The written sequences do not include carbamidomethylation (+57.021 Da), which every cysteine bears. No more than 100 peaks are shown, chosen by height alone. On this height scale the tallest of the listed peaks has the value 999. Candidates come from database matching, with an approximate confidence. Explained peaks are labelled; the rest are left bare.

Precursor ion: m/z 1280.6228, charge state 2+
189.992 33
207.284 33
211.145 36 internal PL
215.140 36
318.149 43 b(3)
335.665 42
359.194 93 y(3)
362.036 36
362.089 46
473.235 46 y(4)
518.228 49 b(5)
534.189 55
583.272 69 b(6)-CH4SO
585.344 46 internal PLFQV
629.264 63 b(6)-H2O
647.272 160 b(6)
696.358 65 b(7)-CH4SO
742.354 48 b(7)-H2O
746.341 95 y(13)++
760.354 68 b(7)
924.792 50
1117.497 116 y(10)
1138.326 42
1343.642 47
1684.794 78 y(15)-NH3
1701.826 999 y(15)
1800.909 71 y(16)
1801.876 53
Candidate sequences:
- IGM[+15.9949]AEEIVPLFQVAW[+15.9949]NDAANPDK [unlikely]
Measured neutral mass: 2559.231 Da

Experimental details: Organism(s): Saccharomyces cerevisiae. Sample details: material: affinity pull-down eluate. Digestion enzyme: trypsin. Instrument for these spectra: Orbitrap Fusion Lumos. Fragments with a clear isotope pattern were recalculated as singly charged ions.